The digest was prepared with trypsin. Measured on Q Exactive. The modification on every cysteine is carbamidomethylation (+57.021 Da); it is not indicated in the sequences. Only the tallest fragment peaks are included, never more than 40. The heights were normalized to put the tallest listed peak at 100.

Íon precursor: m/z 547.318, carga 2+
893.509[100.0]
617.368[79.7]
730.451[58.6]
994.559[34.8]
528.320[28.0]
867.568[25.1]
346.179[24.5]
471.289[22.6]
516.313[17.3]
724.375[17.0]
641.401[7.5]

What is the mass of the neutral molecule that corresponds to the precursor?
The neutral mass is 1092.621 Da, from (m/z − 1.00728) × 2.

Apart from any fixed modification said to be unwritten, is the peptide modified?
None.

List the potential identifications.
VTYITLLDR
Reliability: 99%
Also possible: none found

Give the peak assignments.
346.179 = b3-H2O, 516.313 = y4, 617.368 = y5, 730.451 = y6, 893.509 = y7, 994.559 = y8

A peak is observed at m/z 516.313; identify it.
The ion at m/z 516.313 is y4, corresponding to the last 4 residues (LLDR), charge 1+.